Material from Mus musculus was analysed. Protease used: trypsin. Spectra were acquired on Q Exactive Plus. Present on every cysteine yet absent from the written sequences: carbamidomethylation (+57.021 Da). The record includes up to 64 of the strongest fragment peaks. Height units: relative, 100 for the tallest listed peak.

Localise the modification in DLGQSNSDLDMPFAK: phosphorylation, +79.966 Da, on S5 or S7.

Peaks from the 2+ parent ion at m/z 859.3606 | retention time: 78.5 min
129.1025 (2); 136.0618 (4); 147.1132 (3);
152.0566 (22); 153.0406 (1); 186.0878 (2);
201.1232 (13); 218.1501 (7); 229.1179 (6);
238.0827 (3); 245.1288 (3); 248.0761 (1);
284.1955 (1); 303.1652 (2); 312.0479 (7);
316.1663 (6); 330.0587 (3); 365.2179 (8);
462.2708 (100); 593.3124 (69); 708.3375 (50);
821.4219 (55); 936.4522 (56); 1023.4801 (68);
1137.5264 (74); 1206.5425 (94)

There is a fit between y_9 at 1023.4801 and y_10 at 1137.5264 and S5, and none between y_9 at 1023.4801 and y_10 at 1137.5264 and S7. The peptide is DLGQS[Phospho]NSDLDMPFAK; the site is S5.

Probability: 0.99
Peak annotations: 129.10: y_1-H2O, 147.11: y_1, 186.09: int GQ, 201.12: a_2, 218.15: y_2, 229.12: b_2, 245.13: int PF, 316.17: int PFA, 365.22: y_3, 462.27: y_4, 593.31: y_5, 708.34: y_6, 821.42: y_7, 936.45: y_8, 1023.48: y_9, 1137.53: y_10, 1206.54: y_11-H3PO4